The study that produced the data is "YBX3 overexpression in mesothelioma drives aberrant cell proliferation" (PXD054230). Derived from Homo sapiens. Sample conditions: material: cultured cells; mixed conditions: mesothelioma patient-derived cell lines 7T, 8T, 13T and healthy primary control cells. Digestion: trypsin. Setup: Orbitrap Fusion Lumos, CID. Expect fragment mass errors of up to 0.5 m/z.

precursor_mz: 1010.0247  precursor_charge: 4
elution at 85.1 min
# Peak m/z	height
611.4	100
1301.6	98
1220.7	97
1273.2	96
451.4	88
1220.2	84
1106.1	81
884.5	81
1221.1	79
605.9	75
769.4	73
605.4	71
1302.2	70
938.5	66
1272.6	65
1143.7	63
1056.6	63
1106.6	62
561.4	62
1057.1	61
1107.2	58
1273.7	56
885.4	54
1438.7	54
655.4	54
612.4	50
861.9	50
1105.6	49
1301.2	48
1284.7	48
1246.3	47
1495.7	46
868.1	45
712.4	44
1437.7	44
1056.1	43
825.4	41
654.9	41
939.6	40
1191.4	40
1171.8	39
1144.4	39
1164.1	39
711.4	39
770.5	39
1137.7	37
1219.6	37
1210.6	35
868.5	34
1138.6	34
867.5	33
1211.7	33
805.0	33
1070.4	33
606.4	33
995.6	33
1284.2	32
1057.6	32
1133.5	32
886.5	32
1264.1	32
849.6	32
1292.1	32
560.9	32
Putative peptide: (tmtpro)-DAGYGGISLAVEGPSK(tmtpro)VDIQTEDLEDGTC(cam)K(tmtpro)
P(correct): 99%
Modifications: a TMTpro tag on the N-terminus, a TMTpro tag on K16, carbamidomethylation on C29 and a TMTpro tag on K30 | Formula: C155[13C]21H285N37[15N]6O61S | Calculated mass: 4036.0768 Da | Cleavages seen: 11 of 29 | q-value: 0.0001 | Source protein: Filamin-B (FLNB, O75369) | Protein's organism: Homo sapiens
What each peak is:
| m/z | ion |
|---|---|
| 451.4 | y1 |
| 611.4 | y2 |
| 612.4 | y2 isotope |
| 711.4 | b4 |
| 712.4 | y3 |
| 769.4 | y4 |
| 770.5 | y4 isotope |
| 825.4 | b6 |
| 884.5 | y5 |
| 885.4 | y5 isotope |
| 938.5 | b7 |
| 939.6 | b7 isotope |
| 1056.1 | b16^2+ |
| 1105.6 | b17^2+ |
| 1219.6 | b19^2+ |